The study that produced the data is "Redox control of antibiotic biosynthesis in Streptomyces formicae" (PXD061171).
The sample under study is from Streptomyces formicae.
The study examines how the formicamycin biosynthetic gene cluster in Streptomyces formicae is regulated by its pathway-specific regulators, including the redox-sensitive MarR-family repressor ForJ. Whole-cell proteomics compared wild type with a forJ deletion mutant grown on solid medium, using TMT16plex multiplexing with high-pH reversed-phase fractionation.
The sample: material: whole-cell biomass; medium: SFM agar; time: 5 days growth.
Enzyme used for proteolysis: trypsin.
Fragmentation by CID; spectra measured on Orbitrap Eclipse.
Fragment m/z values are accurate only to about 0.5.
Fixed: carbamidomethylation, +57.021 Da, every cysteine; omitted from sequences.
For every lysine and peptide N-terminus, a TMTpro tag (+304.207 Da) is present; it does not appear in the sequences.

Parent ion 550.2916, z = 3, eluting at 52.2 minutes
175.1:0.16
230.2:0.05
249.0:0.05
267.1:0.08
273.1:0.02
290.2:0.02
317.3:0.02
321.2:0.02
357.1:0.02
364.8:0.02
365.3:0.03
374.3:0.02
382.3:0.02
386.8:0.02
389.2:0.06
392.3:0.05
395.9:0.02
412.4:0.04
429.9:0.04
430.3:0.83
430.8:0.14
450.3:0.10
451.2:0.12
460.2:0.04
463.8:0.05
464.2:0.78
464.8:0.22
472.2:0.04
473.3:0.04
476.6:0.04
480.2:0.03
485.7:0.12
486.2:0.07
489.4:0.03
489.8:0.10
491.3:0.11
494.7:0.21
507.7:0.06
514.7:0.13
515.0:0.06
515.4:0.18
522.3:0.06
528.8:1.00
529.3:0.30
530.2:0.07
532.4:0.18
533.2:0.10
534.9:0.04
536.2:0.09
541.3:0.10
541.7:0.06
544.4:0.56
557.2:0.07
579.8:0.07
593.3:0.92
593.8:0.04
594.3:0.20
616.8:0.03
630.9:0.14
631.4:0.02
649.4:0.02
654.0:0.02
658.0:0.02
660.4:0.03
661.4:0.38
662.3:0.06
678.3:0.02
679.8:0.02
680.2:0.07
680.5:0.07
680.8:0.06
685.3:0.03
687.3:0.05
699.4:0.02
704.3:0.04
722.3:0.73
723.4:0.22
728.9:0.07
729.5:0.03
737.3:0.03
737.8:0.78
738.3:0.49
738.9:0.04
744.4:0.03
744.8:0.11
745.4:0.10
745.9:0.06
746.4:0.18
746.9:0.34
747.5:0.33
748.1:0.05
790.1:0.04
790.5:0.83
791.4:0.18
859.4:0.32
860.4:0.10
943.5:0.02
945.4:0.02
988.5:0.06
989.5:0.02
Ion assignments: 175.1 = y1; 273.1 = y2-NH3; 389.2 = y3; 392.3 = b1; 430.3 = y7(2+); 464.2 = b6(2+); 473.3 = b2-H2O; 485.7 = y8-H2O(2+); 491.3 = b2; 494.7 = y8(2+); 528.8 = b7(2+); 536.2 = y4; 544.4 = parent-H2O(3+); 557.2 = b8(2+); 579.8 = y10(2+); 593.3 = y5; 630.9 = b9(2+); 661.4 = b4; 662.3 = b4 M+1; 722.3 = y6; 723.4 = y6 M+1; 737.8 = b11(2+); 790.5 = b5; 791.4 = b5 M+1; 859.4 = y7; 860.4 = y7 M+1
Assignment: SVGIEHEGFVDR
Conf.: very high
Lower-ranked matches: none in contention
Calculated monoisotopic mass: 1647.8541 Da
Precursor error: -0.7 ppm
From protein: N-acetylmuramoyl-L-alanine amidase (KY5_5644c, A0A291QGD0)
Residues: 146-157
Observed mass: 1647.853 Da
Order not shown by the fragments: G3-I4, V10-D11